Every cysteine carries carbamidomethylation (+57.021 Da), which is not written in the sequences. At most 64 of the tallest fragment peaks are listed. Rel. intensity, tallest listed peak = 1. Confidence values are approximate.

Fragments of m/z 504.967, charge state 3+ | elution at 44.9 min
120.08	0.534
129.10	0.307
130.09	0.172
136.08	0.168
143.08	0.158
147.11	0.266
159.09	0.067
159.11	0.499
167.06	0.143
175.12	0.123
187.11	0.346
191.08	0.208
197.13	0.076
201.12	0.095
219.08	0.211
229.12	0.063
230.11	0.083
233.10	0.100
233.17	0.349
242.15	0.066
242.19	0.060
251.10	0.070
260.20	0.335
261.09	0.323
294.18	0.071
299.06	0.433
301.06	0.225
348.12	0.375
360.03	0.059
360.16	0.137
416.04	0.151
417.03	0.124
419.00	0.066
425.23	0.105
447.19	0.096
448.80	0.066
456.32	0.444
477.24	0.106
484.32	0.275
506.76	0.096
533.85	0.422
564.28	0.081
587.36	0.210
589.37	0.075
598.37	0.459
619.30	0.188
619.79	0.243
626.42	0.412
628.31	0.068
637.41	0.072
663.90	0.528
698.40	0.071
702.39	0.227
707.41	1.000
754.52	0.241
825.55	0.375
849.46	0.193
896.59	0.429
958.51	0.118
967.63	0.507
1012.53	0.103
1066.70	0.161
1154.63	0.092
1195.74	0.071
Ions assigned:
y1: 147.11
y2: 260.20
y4: 456.32
y6: 626.42
y7: 754.52
y8: 825.55
y9: 896.59
y9++: 448.80
y10: 967.63
y10++: 484.32
y11: 1066.70
y11++: 533.85
y12: 1195.74
y12++: 598.37
y13++: 663.90
y14++: 707.41
b2: 187.11
b4: 447.19
b12: 1154.63
y1-H2O: 129.10
y1-NH3: 130.09
y2-H2O: 242.19
y12-H2O++: 589.37
y14-H2O++: 698.40
a2: 159.11
int AA: 143.08
int SM-CO: 191.08
int PV: 197.13
int EV-CO: 201.12
int SM: 219.08
int EV: 229.12
int ME-CO: 233.10
int VAA: 242.15
int ME: 261.09
int SME: 348.12
int MEV: 360.16
Best match: VSMEVAAAKGLPVLK, 99%
Modifications: none | Chemical formula: C68H121N17O19S | Monoisotopic mass: 1511.8745 Da | Matched intensity: 68% | Protein match: 1-acyl-sn-glycerol-3-phosphate acyltransferase gamma (AGPAT3, Q9NRZ7) | Protein's organism: Homo sapiens | Precursor neutral mass: 1511.879 Da | Residues whose order the peaks leave open: G10-L11

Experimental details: Source species: Homo sapiens. Proteins were digested with trypsin. The spectra were recorded with HCD fragmentation.